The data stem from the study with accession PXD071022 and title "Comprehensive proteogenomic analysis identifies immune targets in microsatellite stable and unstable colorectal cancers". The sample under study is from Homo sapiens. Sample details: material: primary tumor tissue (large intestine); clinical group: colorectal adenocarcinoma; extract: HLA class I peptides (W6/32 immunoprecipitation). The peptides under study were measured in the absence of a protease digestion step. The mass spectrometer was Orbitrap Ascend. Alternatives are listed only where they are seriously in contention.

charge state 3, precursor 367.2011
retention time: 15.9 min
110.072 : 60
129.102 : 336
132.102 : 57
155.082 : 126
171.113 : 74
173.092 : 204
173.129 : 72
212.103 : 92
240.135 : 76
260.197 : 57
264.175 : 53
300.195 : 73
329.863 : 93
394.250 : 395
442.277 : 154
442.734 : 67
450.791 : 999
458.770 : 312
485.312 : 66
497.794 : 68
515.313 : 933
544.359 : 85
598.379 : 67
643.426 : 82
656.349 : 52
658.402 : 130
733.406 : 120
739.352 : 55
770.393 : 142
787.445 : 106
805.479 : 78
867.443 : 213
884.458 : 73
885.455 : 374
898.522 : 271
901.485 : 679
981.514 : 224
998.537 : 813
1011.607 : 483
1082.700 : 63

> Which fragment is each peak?
132.10 -> y(1); 260.20 -> y(2); 544.36 -> y(4); 658.40 -> y(5); 787.45 -> y(6); 901.49 -> y(7); 998.54 -> y(8); 884.46 -> y(7)-NH3; 442.73 -> y(7)-NH3^2+; 981.51 -> y(8)-NH3; 171.11 -> a(2); 739.35 -> int. PNENRQ

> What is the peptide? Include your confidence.
TPNENRQKL
How sure: almost certain

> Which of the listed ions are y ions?
y1, y2, y4, y5, y6, y7 and y8.

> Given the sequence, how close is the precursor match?
Expected m/z 367.2000; deviation +3.0 ppm.